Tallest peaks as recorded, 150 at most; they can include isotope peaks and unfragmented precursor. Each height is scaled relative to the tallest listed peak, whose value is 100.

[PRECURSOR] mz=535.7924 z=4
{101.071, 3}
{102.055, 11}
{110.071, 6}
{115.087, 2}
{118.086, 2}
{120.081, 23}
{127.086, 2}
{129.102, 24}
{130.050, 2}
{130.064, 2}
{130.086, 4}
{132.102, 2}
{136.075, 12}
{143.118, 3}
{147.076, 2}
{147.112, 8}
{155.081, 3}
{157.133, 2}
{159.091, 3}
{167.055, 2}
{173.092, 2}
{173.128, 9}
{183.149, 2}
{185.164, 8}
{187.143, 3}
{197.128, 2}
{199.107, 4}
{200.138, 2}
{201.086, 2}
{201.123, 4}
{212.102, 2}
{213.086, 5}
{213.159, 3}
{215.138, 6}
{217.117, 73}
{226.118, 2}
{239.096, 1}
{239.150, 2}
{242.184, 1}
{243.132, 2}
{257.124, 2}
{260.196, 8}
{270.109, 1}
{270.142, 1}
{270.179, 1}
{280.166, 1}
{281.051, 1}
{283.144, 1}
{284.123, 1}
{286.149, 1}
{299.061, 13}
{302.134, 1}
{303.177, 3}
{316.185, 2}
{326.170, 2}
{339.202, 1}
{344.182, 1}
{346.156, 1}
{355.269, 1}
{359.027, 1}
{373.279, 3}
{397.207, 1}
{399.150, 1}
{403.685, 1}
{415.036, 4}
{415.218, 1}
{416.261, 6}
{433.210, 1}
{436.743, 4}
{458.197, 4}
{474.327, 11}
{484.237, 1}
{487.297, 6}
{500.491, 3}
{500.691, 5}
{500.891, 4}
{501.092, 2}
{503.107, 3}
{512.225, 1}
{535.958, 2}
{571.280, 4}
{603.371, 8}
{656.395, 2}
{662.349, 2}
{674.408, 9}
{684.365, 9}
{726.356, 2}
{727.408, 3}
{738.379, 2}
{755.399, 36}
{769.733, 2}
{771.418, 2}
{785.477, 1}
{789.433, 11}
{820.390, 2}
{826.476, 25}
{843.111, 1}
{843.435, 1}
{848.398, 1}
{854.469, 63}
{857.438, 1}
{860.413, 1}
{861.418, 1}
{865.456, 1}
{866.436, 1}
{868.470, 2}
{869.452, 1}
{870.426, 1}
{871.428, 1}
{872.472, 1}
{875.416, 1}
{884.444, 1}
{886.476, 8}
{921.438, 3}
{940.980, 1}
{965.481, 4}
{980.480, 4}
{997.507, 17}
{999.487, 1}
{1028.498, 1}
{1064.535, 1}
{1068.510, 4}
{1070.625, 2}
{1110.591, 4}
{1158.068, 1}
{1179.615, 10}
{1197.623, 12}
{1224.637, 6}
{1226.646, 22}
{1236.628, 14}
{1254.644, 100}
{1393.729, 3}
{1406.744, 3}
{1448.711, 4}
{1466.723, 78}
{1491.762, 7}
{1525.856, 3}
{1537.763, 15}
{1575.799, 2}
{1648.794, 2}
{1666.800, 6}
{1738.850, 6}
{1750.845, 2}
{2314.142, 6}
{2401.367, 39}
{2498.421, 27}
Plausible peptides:
  VRWFHRDLSGPDAETLLK: fairly high
Modified residues: none | Precursor mass error: +8.4 ppm | Explained intensity: 49% | Bond coverage: 11 of 17 | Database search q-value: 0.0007 | Taxon: Mus musculus | Precursor neutral mass: 2139.140 Da
Peak labels: 147.11 y1 | 260.20 y2 | 373.28 y3 | 187.14 y3²⁺ | 474.33 y4 | 603.37 y5 | 674.41 y6 | 789.43 y7 | 997.51 b7 | 1110.59 b8 | 1197.62 b9 | 1254.64 b10 | 1466.72 b12 | 1537.76 b13 | 1666.80 b14 | 129.10 y1-H2O | 130.09 y1-NH3 | 242.18 y2-H2O | 355.27 y3-H2O | 656.40 y6-H2O | 771.42 y7-H2O | 868.47 y8-H2O | 869.45 y8-NH3 | 239.15 b2-NH3 | 120.08 b2-NH3²⁺ | 865.46 b6-NH3 | 980.48 b7-NH3 | 1179.62 b9-H2O | 1236.63 b10-H2O | 1448.71 b12-H2O | 1648.79 b14-H2O | 875.42 b15-H2O²⁺ | 1226.65 a10 | 127.09 internal-GP-CO | 155.08 internal-GP | 173.09 internal-AE-CO | 173.13 internal-LS-CO | 197.13 internal-TL-H2O | 201.09 internal-AE | 201.12 internal-LS | 213.09 internal-PD | 215.14 internal-TL | 270.11 internal-GPD | 284.12 internal-PDA | 302.13 internal-AET | 326.17 internal-ETL-H2O | 344.18 internal-ETL | 415.22 internal-AETL | 102.06 imm E | 110.07 imm H | 159.09 imm W

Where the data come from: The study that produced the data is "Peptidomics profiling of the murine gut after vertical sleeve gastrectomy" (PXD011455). In terms of species, the sample is from Mus musculus. Conditions of this sample: extract: 80% acetonitrile supernatant, HLB solid phase extraction, reduced and alkylated peptides. No protease step here; the peptides were measured undigested. The peptides were measured on Q Exactive.